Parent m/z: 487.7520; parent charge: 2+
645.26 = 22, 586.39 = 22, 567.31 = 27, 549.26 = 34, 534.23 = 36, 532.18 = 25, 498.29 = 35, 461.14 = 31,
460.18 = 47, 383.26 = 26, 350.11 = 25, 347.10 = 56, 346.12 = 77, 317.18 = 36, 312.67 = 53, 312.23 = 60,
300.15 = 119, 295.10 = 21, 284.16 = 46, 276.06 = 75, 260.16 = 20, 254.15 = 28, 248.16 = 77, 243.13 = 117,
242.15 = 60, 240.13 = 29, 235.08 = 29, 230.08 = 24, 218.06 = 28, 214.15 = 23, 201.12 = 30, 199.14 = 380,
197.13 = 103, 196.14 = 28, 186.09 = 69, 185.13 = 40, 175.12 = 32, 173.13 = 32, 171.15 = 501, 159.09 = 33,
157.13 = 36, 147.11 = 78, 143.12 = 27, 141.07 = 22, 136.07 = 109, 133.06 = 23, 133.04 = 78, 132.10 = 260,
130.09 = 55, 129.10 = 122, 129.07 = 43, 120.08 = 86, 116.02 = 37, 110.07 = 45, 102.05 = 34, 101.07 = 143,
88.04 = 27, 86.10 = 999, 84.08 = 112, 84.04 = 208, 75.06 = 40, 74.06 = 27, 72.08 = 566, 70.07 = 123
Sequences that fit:
* VVIADC[Carbamidomethyl]GQL (confidence 99%)
Modified residues: carbamidomethylation on C6
Formula: C41H71N11O14S
Theoretical neutral mass: 973.4903 Da
Error: -0.8 ppm
Share of listed intensity explained: 70%
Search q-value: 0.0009
Organism: Sparus aurata
Neutral mass: 973.489 Da
Residues the ladder does not order: none
Identified fragments: 86.10 (Imm-L/I) | 72.08 (Imm-V) | 171.15 (a2) | 199.14 (b2) | 132.10 (y1) | 84.04 (Imm-Q-NH3) | 101.07 (Imm-Q) | 300.15 (y3-NH3) | 243.13 (y2-NH3) | 133.04 (Imm-C(cam)) | 346.12 (int. C[Carbamidomethyl]GQ) | 276.06 (int. DC[Carbamidomethyl]) | 186.09 (int. GQ) | 242.15 (y2-H2O) | 312.23 (b3) | 347.10 (int. ADC[Carbamidomethyl]) | 460.18 (y4-NH3) | 185.13 (int. IA) | 317.18 (y3) | 157.13 (int. IA-CO) | 498.29 (b5) | 461.14 (int. DC[Carbamidomethyl]GQ) | 218.06 (int. C[Carbamidomethyl]G) | 88.04 (Imm-D) | 383.26 (b4) | 645.26 (y6-H2O) | 260.16 (y2)

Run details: The sample was obtained from Sparus aurata. The sample: material: skin mucus; treatment: repeated net-handling. Digest: trypsin. Spectrometer: Q Exactive.